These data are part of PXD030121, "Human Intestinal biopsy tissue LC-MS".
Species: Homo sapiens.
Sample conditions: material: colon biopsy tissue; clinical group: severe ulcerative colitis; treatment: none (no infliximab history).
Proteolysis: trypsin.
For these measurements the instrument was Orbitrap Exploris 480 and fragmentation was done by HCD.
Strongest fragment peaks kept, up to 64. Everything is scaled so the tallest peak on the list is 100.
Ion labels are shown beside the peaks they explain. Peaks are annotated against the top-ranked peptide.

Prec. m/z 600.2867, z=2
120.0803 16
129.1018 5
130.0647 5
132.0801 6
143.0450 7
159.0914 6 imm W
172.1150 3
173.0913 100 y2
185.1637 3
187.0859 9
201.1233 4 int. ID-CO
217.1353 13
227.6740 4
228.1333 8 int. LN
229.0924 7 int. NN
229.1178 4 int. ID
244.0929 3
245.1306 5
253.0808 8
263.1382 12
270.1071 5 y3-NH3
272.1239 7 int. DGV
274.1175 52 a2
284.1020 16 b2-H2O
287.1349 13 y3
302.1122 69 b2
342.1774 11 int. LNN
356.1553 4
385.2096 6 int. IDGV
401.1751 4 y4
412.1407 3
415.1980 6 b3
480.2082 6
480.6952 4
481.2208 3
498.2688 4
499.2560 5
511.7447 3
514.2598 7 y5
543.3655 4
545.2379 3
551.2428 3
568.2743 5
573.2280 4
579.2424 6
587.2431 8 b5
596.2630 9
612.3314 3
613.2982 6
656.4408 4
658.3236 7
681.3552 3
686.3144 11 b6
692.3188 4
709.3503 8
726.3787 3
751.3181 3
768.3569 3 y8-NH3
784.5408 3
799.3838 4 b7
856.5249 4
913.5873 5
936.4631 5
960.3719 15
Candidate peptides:
* DWIDGVLNNPG | 99%
Modifications: none
Elemental formula: C53H78N14O18
Calculated mass: 1198.5619 Da
Explained intensity: 59%
Protein: Azurocidin (AZU1, P20160)
Protein's organism: Homo sapiens
Peptide ends: one end was not made by the enzyme
Order not shown by the fragments: D1-W2, D4-G5, P10-G11